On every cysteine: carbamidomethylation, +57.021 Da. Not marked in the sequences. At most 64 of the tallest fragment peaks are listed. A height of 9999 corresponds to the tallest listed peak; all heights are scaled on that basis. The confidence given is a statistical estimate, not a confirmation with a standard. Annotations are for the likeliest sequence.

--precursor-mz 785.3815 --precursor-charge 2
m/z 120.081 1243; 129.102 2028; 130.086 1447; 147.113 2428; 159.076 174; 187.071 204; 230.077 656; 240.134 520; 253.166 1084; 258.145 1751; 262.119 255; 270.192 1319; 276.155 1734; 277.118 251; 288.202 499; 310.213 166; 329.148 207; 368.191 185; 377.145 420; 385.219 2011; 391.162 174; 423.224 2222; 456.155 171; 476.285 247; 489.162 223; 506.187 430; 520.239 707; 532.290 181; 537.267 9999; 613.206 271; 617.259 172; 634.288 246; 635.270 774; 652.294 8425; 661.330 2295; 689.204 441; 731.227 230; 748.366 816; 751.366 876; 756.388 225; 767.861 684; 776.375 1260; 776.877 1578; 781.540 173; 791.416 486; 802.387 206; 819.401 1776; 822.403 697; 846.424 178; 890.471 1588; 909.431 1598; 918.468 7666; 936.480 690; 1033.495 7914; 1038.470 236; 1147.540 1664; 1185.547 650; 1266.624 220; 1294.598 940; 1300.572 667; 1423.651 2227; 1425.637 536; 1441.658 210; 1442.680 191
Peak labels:
120.081 → Imm-F
129.102 → y1-H2O
130.086 → y1-NH3
147.113 → y1
159.076 → int SA
230.077 → int N[Deamidated]N
253.166 → b2-NH3
258.145 → y2-H2O
262.119 → int NF
270.192 → b2
276.155 → y2
277.118 → int FE
329.148 → int VN[Deamidated]N
368.191 → b3-NH3
377.145 → int N[Deamidated]NF
385.219 → b3
391.162 → int NFE
423.224 → y3
506.187 → int N[Deamidated]NFE
520.239 → y4-NH3
532.290 → b4
537.267 → y4
634.288 → y5-H2O
635.270 → y5-NH3
652.294 → y5
661.330 → b5
748.366 → b6
751.366 → y6
776.375 → prec-H2O++
776.877 → prec-H2O++ isotope
819.401 → b7
822.403 → y7
890.471 → a8
909.431 → y8
918.468 → b8
1033.495 → b9
1038.470 → y9
1147.540 → b10
1185.547 → y10
1294.598 → b11
1300.572 → y11
1423.651 → b12
Potential peptides:
  LRDFESAVN[Deamidated]NFEK 99%
Modifications: deamidation on N9; Molecular formula: C69H104N18O24; Precursor mass error: +0.9 ppm; Cleavages seen: 11 of 12; Protein match: Outer dynein arm-docking complex subunit 4 (ODAD4, Q96NG3); Observed mass: 1568.748 Da; Order not shown by the fragments: L1-R2

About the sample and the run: Taxonomy: Homo sapiens. Enzymatic digestion was performed using trypsin. These are HCD spectra.